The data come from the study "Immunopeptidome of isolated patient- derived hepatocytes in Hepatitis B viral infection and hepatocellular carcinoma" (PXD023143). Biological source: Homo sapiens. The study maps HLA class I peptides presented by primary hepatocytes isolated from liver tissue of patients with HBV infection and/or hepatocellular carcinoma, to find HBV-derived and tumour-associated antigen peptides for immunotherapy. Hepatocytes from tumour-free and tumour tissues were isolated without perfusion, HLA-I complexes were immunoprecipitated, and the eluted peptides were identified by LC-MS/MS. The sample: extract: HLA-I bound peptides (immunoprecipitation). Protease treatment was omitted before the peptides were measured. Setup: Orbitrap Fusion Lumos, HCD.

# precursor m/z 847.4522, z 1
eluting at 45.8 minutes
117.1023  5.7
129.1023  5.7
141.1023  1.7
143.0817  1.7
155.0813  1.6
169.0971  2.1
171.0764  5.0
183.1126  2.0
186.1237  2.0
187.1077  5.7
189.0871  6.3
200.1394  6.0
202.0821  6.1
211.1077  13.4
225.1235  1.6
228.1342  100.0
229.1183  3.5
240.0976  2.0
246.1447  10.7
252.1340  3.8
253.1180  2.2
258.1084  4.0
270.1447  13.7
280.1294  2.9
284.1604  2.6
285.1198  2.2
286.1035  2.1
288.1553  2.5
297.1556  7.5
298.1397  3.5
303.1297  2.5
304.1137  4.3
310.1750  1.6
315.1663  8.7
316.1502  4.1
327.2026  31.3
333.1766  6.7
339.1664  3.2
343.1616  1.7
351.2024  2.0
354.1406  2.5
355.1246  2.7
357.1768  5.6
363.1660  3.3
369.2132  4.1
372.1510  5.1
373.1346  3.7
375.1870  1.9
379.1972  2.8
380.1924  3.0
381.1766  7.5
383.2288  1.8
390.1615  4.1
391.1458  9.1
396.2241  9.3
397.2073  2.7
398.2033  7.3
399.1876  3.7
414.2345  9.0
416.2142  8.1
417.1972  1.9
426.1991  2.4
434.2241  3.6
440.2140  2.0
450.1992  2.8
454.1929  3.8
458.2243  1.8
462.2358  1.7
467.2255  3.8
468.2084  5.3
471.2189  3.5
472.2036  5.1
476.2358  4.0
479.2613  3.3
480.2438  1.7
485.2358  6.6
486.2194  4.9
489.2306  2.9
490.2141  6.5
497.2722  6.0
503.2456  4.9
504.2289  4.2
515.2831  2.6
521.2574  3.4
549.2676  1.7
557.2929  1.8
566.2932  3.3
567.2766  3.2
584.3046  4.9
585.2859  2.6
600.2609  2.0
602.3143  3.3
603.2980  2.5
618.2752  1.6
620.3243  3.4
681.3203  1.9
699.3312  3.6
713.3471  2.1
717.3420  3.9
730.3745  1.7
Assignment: VQVSTSNI - secure
Modified residues: none
Calculated monoisotopic mass: 846.4447 Da
Precursor mass error: +0.3 ppm
Intensity explained: 56%
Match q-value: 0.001
Protein's organism: Homo sapiens
Residues the ladder does not order: V1-Q2, N7-I8
Interpreted peaks:
mz,ion
169.0971,internal VS-H2O
171.0764,internal ST-H2O
187.1077,internal VS
189.0871,internal ST
200.1394,a(2)
202.0821,internal SN
228.1342,b(2)
246.1447,y(2)
270.1447,internal VST-H2O
285.1198,internal TSN-H2O
288.1553,internal VST
303.1297,internal TSN
315.1663,y(3)-H2O
327.2026,b(3)
333.1766,y(3)
375.1870,internal VSTS
390.1615,internal STSN
396.2241,b(4)-H2O
397.2073,b(4)-NH3
414.2345,b(4)
416.2142,y(4)-H2O
417.1972,y(4)-NH3
434.2241,y(4)
497.2722,b(5)-H2O
503.2456,y(5)-H2O
504.2289,y(5)-NH3
515.2831,b(5)
521.2574,y(5)
584.3046,b(6)-H2O
585.2859,b(6)-NH3
602.3143,b(6)
603.2980,y(6)-NH3
620.3243,y(6)
699.3312,b(7)-NH3
730.3745,y(7)-H2O